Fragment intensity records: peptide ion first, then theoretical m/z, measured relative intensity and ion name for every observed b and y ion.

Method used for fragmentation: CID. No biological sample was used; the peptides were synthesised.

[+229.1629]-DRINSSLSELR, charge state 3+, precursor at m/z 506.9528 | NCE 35
616.33	100 [b9++]
288.20	43 [y2]
617.36	17 [y5]
672.87	9 [b10++]
551.81	8 [b8++]
175.12	3 [y1]
408.23	2 [b5++]
451.75	2 [b6++]
704.39	2 [y6]
251.15	1 [b2++]
345.20	1 [b1]
364.72	1 [b4++]
417.25	1 [y3]
587.83	1 [y10++]

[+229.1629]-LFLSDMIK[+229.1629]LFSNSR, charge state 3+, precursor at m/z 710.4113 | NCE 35
662.88	100 [y9++]
805.47	41 [b5]
690.44	32 [b4]
610.29	30 [y5]
760.47	18 [b9++]
820.46	14 [y12++]
603.41	12 [b3]
703.93	12 [b8++]
834.00	12 [b10++]
490.32	10 [b2]
893.99	10 [y13++]
934.54	10 [b12++]
343.25	9 [b1]
376.19	9 [y3]
723.38	8 [y6]
877.52	7 [b11++]
978.06	7 [b13++]
540.82	6 [y7++]
936.51	6 [b6]
463.23	5 [y4]
597.36	5 [y8++]
763.91	3 [y11++]
1049.59	3 [b7]
262.15	2 [y2]
720.40	2 [y10++]
1080.64	2 [y7]

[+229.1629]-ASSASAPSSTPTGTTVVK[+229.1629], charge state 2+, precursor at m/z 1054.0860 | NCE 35
1403.79	100 [y12]
704.38	73 [b6]
1031.63	65 [y8]
633.34	46 [b5]
475.34	29 [y2]
546.31	22 [b4]
1076.54	21 [b10]
376.28	18 [y1]
1731.90	15 [b17]
1474.83	13 [y13]
1561.86	13 [y14]
975.49	12 [b9]
1632.90	12 [y15]
1132.68	11 [y9]
675.46	9 [y4]
833.53	9 [y6]
1219.71	9 [y10]
888.46	8 [b8]
574.41	7 [y3]
388.24	5 [b2]
1274.64	5 [b12]
1306.74	5 [y11]
1806.96	5 [y17]
776.51	4 [y5]
1533.76	4 [b15]
702.40	3 [y12++]
1432.71	3 [b14]
1719.93	3 [y16]
301.21	2 [b1]
801.43	2 [b7]
934.58	2 [y7]
1331.66	2 [b13]
860.47	1 [y16++]

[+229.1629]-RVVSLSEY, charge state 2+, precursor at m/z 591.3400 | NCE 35
500.80	100 [b7++]
511.24	32 [y4]
436.28	18 [b6++]
485.34	5 [b2]
784.52	5 [b5]
871.56	4 [b6]
182.08	3 [y1]
336.22	3 [b4++]
386.27	2 [b1]
398.16	2 [y3]
671.44	2 [b4]
1000.60	2 [b7]
311.12	1 [y2]
392.77	1 [b5++]

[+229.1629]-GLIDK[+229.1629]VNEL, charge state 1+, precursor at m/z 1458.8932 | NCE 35
1327.80	100 [b8]
831.51	73 [y5]
985.64	71 [b5]
1084.71	69 [b6]
1198.76	50 [b7]
628.39	47 [b4]
946.54	19 [y6]
1059.62	9 [y7]
1172.71	8 [y8]
513.36	4 [b3]

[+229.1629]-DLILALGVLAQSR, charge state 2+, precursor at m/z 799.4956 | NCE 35
1027.63	100 [y10]
755.49	83 [b5]
571.37	81 [b3]
730.42	76 [y7]
914.54	71 [y9]
458.28	63 [b2]
684.45	62 [b4]
345.20	51 [b1]
1140.71	48 [y11]
868.57	44 [b6]
843.50	41 [y8]
925.59	30 [b7]
1024.66	27 [b8]
1253.79	27 [y12]
1137.74	17 [b9]
574.33	16 [y5]
673.40	14 [y6]
461.25	8 [y4]
1208.78	6 [b10]
1423.87	6 [b12]
457.77	5 [y9++]
570.86	5 [y11++]
627.40	5 [y12++]
514.32	3 [y10++]
1336.84	3 [b11]
262.15	2 [y2]
390.21	2 [y3]

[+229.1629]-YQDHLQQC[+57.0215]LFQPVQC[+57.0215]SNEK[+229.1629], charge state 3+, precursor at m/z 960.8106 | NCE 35
845.91	100 [b11++]
1190.60	74 [y8]
708.35	31 [b9++]
781.88	30 [b10++]
595.81	18 [y8++]
651.81	16 [b8++]
376.28	13 [y1]
943.97	13 [b13++]
994.48	13 [y6]
1690.82	13 [b11]
1008.00	12 [b14++]
1318.66	12 [y9]
789.91	10 [y11++]
866.42	10 [y5]
571.79	8 [b7++]
706.39	8 [y4]
886.46	8 [b5]
1302.61	8 [b8]
1562.76	8 [b10]
636.32	6 [b3]
659.83	6 [y9++]
773.38	6 [b4]
1142.58	6 [b7]
1253.08	6 [b18++]
507.76	5 [b6++]
619.36	5 [y3]
733.37	5 [y10++]
933.96	5 [y13++]
1014.52	5 [b6]
1465.73	5 [y10]
443.73	4 [b5++]
505.32	4 [y2]
894.44	4 [b12++]
1088.02	4 [b15++]
1093.55	4 [y7]
1415.69	4 [b9]
1578.81	4 [y11]
521.29	3 [b2]
997.98	3 [y14++]
1123.06	3 [y16++]
1244.60	3 [y18++]
387.19	1 [b4++]
547.28	1 [y7++]
1131.54	1 [b16++]
1886.94	1 [b13]

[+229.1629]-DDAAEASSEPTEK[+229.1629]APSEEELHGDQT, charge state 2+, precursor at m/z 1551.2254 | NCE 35
1427.67	100 [b23++]
1105.48	44 [b9]
1341.64	38 [b21++]
1996.97	38 [y16]
1241.53	33 [y11]
1860.92	33 [b14]
1491.70	26 [b24++]
1789.89	24 [b13]
1273.11	22 [b20++]
731.34	21 [b5]
1312.57	18 [y12]
1669.82	18 [y13]
1379.13	17 [y24++]
1087.53	16 [b17++]
802.38	15 [b6]
1216.57	15 [b19++]
1321.62	14 [y23++]
1432.63	14 [b12]
460.22	12 [b2]
889.41	12 [b7]
1107.02	11 [y18++]
557.23	8 [y5]
602.30	8 [b4]
976.44	8 [b8]
1370.15	6 [b22++]
531.26	5 [b3]
928.40	5 [y8]
1202.54	4 [b10]
1250.58	4 [y21++]
1303.59	4 [b11]
1798.87	4 [y14]
670.32	3 [y6]
998.99	3 [y16++]
1144.48	3 [y10]
1152.05	3 [b18++]
799.36	2 [y7]
930.97	2 [b14++]
1150.54	2 [y19++]
1286.10	2 [y22++]
895.45	1 [b13++]
1057.44	1 [y9]
1899.91	1 [y15]

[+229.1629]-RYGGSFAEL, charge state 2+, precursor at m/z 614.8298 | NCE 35
549.28	100 [b8++]
549.33	43 [b2]
484.76	18 [b7++]
449.24	8 [b6++]
968.52	7 [b7]
897.48	4 [b6]
1097.56	4 [b8]
375.71	2 [b5++]
386.27	2 [b1]
566.28	2 [y5]
479.25	1 [y4]
663.38	1 [b4]
750.41	1 [b5]
843.39	1 [y8]